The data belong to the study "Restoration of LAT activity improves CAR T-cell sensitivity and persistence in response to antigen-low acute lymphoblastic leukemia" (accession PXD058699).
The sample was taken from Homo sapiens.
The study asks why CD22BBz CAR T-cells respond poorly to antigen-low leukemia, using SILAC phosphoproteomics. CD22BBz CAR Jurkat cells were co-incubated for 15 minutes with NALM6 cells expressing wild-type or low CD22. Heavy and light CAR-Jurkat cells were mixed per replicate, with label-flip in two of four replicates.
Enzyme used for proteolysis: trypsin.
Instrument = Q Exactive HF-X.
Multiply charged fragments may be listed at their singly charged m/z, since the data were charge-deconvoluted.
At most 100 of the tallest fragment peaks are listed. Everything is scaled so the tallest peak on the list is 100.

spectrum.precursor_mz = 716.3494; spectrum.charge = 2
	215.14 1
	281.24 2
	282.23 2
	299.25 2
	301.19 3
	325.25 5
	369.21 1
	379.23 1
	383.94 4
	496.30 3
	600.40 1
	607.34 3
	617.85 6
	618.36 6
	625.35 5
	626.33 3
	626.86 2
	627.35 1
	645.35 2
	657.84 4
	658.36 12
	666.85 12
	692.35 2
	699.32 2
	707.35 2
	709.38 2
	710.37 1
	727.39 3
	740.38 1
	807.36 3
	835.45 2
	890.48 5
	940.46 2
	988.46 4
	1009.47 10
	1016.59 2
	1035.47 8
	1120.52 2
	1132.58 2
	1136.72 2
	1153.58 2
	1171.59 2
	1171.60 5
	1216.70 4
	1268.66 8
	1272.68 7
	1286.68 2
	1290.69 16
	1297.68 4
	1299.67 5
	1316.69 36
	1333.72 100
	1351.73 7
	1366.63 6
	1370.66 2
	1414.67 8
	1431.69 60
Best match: R[Label:13C(6)]R[Label:13C(6)]S[Phospho]AEDELAMR[Label:13C(6)]
Confidence: 90%
Molecular formula: C34[13C]18H93N20O22PS; Source protein: Exosome complex component RRP4 (EXOSC2, Q13868); Protein positions: 122-132; Order not fixed by the main ion series: A4-E5, L8-A9, M10-R11
Peak identities: y(4) (496.30), y(5) +E (625.35), y(6) +D (740.38), y(8) +AE (940.46), b(2) +R[Label:13C(6)]R[Label:13C(6)] (325.25), b(6) (807.36), b(9) +ELA (1120.52), y(5)-H2O (607.34), y(9)-H3PO4 (1009.47), y(10)-H3PO4 (1171.59), b(6)-H3PO4 (709.38), b(10)-H3PO4 (1153.58), precursor-H2O 2+ (707.35), precursor (1431.69)